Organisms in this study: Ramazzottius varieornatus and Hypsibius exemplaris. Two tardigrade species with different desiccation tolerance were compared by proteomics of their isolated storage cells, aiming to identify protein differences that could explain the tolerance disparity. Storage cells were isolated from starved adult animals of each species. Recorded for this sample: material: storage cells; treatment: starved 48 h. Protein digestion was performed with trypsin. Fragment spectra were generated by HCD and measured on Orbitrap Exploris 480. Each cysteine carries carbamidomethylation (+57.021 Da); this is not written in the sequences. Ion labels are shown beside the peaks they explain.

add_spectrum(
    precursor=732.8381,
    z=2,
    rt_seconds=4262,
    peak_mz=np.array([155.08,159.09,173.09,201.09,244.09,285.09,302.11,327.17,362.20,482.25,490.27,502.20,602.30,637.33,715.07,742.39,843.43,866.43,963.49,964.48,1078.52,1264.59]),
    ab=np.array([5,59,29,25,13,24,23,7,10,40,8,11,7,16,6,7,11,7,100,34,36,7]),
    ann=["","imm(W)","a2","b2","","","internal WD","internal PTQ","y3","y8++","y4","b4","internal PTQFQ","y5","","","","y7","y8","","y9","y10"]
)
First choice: AEWDPTQFQSQK (confident)
Mods: none
Chemical formula: C65H93N17O22
Matched intensity: 79%
Bond coverage: 7 of 11
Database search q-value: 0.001
Protein: Phosphatidylinositol transfer protein N-terminal domain-containing protein (RvY_06711-1, A0A1D1V4X3)
Protein positions: 161-172
Taxon: Ramazzottius varieornatus